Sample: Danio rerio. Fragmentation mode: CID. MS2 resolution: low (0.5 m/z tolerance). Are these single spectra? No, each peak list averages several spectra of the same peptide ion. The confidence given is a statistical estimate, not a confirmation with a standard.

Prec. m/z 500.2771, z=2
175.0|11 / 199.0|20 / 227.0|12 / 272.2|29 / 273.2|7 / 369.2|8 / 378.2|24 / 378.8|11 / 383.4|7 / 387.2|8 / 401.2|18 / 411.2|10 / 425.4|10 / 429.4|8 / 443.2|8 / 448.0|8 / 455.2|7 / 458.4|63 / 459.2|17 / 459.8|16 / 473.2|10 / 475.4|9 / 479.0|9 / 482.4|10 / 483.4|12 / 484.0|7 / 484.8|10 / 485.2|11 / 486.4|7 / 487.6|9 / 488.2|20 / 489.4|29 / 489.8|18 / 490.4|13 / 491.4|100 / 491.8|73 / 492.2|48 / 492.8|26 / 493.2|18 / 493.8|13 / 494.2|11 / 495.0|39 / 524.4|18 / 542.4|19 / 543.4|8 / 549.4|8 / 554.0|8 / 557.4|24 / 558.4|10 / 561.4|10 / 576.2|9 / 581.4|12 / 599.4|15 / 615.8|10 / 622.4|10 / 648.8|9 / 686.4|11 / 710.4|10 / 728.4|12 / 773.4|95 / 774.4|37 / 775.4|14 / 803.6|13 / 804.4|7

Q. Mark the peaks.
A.
272.2,y(2)
383.4,y(3)-H2O
387.2,y(7)++
401.2,y(3)
458.4,y(4)
459.2,y(4) isotope
491.4,p-H2O++
524.4,b(5)-H2O
542.4,b(5)
543.4,b(5) isotope
557.4,y(5)
558.4,y(5) isotope
581.4,b(6)-H2O
599.4,b(6)
686.4,y(6)
710.4,b(7)-H2O
728.4,b(7)
773.4,y(7)
774.4,y(7) isotope

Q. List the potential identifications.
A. ILSEVGEPR (high)

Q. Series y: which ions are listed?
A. y2, y3, y4, y5, y6 and y7.